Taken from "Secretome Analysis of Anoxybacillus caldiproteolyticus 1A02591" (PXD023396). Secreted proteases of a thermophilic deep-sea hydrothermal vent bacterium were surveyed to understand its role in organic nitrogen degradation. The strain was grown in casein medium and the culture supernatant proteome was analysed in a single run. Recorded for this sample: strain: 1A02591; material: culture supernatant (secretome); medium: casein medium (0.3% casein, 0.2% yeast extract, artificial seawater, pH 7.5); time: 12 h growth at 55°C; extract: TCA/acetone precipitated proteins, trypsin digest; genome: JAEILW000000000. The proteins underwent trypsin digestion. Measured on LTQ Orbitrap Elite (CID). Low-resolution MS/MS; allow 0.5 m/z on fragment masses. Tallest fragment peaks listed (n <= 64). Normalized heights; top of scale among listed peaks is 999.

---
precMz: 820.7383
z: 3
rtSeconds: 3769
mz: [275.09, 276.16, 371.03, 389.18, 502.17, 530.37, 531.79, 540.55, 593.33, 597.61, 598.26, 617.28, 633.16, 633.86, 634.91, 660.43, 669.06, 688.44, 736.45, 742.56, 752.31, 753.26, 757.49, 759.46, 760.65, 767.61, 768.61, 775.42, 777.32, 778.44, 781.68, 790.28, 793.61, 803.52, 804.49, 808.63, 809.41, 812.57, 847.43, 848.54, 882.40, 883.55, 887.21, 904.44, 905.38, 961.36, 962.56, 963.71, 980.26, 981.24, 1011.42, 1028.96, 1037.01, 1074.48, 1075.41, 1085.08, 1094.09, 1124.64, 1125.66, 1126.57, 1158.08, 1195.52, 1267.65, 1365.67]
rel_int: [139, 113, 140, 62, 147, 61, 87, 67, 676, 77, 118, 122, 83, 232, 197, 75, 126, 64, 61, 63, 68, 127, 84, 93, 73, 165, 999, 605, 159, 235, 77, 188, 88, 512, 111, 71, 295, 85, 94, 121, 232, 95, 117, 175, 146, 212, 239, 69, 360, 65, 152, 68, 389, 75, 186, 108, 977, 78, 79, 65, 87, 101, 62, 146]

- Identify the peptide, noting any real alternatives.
  * HHNTYVTNLNAALEGHADLQNK (0.99)

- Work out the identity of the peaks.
  275.09 = b2 | 371.03 = b3-H2O or y3-H2O | 502.17 = y4 | 598.26 = y11 2+ or b10 2+ | 617.28 = y5 | 633.16 = b11 2+ | 669.06 = b12 2+ | 688.44 = y6 | 752.31 = b6 | 775.42 = y21 3+ | 790.28 = b14 2+ | 809.41 = b15-H2O 2+ | 882.40 = y8 | 883.55 = y8 isotope | 887.21 = b16 2+ | 904.44 = y17 2+ | 980.26 = b18 2+ | 1011.42 = y9 | 1124.64 = y10 | 1195.52 = y11

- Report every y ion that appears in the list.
  y4, y5, y6, y8, y9, y10, y11, y17 and y21.

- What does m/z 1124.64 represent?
  m/z 1124.64 is labelled y10, which refers to the last 10 residues (LEGHADLQNK), charge 1+.

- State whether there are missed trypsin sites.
  Count: 0.

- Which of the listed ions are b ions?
  b2, b6, b11, b12, b14, b16 and b18.